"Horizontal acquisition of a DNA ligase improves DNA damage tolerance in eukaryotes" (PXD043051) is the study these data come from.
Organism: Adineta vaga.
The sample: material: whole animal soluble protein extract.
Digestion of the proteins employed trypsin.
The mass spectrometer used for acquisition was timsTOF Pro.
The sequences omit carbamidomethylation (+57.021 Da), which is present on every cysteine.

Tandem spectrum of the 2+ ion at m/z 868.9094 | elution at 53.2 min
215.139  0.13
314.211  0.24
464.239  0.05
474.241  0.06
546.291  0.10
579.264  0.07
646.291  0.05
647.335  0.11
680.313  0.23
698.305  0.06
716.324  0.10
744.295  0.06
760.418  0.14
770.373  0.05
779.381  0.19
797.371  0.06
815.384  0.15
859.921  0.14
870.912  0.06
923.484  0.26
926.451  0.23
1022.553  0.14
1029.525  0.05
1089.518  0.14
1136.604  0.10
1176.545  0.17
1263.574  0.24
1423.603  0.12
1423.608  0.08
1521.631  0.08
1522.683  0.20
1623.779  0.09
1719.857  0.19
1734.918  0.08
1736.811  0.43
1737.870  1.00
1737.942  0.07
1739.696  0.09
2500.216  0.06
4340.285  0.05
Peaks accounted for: y4 = 464.239 | y5 = 579.264 | y6 = 680.313 | y7 = 779.381 | y8 = 926.451 | y9 = 1089.518 | y10 = 1176.545 | y11 = 1263.574 | y12 = 1423.603 | y13 = 1522.683 | b2 = 215.139 | b3 = 314.211 | b4 = 474.241 | parent = 1736.811
Plausible peptides:
* TLVCSSYFVTDTDTK, 99%
Modified residues: only the fixed ones
Chemical formula: C75H117N17O28S
Theoretical neutral mass: 1735.7975 Da
Precursor error: +3.9 ppm
Share of listed intensity explained: 42%
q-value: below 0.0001
Stretches of unproven order: T1-L2, T12-K15